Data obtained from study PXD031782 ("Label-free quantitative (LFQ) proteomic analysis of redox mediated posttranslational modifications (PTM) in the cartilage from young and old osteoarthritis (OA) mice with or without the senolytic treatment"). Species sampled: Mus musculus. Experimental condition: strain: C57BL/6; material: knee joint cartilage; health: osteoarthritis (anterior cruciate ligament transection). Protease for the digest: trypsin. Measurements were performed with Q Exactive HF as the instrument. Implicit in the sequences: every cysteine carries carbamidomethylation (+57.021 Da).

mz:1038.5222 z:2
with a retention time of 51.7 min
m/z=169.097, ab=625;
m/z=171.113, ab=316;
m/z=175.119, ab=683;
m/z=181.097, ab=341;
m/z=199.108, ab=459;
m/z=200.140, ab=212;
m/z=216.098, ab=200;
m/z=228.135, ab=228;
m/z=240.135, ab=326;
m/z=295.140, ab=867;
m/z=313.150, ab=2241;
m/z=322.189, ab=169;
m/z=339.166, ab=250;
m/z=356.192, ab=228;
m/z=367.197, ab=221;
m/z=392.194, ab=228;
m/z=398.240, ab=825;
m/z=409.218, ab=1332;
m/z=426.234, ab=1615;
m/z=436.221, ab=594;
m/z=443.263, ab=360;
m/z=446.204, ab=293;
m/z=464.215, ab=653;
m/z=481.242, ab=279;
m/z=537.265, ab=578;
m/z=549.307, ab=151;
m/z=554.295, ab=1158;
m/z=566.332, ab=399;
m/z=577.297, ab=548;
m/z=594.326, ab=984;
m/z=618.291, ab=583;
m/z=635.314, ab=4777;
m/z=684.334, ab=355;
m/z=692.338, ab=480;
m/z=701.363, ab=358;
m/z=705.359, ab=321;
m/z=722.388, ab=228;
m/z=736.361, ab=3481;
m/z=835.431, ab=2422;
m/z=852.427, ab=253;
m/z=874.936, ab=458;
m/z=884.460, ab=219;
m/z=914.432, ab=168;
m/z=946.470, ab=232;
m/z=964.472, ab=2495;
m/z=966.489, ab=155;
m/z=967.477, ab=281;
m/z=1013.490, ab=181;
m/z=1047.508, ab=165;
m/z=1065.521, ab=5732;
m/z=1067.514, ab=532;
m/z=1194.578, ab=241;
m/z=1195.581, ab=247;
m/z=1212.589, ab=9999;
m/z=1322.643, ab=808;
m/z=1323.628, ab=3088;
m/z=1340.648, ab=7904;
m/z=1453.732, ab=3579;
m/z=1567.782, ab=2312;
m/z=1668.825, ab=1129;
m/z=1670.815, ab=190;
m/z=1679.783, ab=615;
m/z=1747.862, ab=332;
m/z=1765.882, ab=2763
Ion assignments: 169.097: PA internal; 171.113: PT-CO internal; 175.119: y1; 181.097: PT-H2O internal; 199.108: PT internal; 200.140: NL-CO internal; 216.098: TN internal; 228.135: NL internal; 240.135: b2; 295.140: PTN-H2O internal; 313.150: PTN internal; 322.189: y2; 356.192: NLQ internal; 367.197: PAPT internal; 392.194: y3-NH3; 409.218: y3; 426.234: PTNL internal; 481.242: PAPTN internal; 554.295: PTNLQ internal; 594.326: PAPTNL internal; 618.291: y5-NH3; 635.314: y5; 701.363: PTNLQF internal; 736.361: y6; 835.431: y7; 874.936: y15-NH3++; 946.470: y8-H2O; 964.472: y8; 967.477: y17++; 1047.508: y9-H2O; 1065.521: y9; 1194.578: y10-H2O; 1195.581: y10-H2O 13C; 1212.589: y10; 1322.643: y11-H2O; 1323.628: y11-NH3; 1340.648: y11; 1453.732: y12; 1567.782: y13; 1668.825: y14; 1747.862: y15-H2O; 1765.882: y15
Proposed peptide: (+43.01)-VPAPTNLQFTEVTPESFR
Probability correct: 0.85
Calculated mass: 2075.0324 Da; Species: Mus musculus; Neutral mass: 2075.030 Da; Stretches of unproven order: P14-E15